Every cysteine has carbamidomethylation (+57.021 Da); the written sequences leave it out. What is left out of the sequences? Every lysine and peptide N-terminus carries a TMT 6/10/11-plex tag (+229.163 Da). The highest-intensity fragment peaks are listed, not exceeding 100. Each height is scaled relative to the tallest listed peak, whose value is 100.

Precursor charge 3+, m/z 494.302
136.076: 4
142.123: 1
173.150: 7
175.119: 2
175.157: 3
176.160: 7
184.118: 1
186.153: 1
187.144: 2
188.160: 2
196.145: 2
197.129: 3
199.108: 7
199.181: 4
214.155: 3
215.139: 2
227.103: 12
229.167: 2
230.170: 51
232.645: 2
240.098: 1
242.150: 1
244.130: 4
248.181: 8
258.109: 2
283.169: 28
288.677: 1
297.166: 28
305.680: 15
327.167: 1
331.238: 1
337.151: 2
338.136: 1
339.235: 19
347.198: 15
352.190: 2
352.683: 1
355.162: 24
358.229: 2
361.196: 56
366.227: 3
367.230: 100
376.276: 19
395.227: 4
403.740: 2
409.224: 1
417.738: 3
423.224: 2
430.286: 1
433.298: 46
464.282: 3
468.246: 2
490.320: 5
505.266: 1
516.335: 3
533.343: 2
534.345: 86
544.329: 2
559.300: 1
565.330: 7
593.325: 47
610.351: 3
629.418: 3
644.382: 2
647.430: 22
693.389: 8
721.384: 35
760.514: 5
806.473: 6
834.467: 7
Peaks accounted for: 367.230 (b1), 534.345 (y3), 361.196 (b4++), 230.170 (tag ion), 593.325 (b3), 433.298 (y2), 721.384 (b4), 297.166 (b3++), 355.162 (int. PEQ), 647.430 (y4), 376.276 (y1), 339.235 (a1), 227.103 (int. PE), 693.389 (a4), 565.330 (a3), 199.108 (int. PE-CO), 834.467 (b5), 806.473 (a5), 760.514 (y5), 214.155 (int. QL-CO), 417.738 (b5++), 516.335 (y3-H2O), 197.129 (int. IT-H2O), 464.282 (b2), 629.418 (y4-H2O), 352.190 (b4-H2O++), 468.246 (int. PEQL), 187.144 (int. IT-CO), 337.151 (int. PEQ-H2O), 232.645 (b2++), 258.109 (int. EQ), 215.139 (int. IT), 352.683 (b4-NH3++), 240.098 (int. EQ-H2O), 242.150 (int. QL), 409.224 (b5-NH3++), 184.118 (b1++)
Suggested sequence: HPEQLITGK
Match probability: 99%
Modifications: only the fixed ones
Elemental formula: C61[13C]8H115N15[15N]2O18
Calculated monoisotopic mass: 1479.8815 Da
Backbone bonds with an ion: 8 of 8
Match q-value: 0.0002
Cleavage: one end was not made by the enzyme
Stretches of unproven order: none

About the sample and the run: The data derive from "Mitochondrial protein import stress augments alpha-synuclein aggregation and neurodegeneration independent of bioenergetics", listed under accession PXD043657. The specimen is from Mus musculus. Recorded for this sample: material: spinal cord, Triton X-100 insoluble fraction; extract: 0.5% Triton X-100 insoluble fraction. The sample was digested using trypsin. Recorded on Orbitrap Fusion Lumos.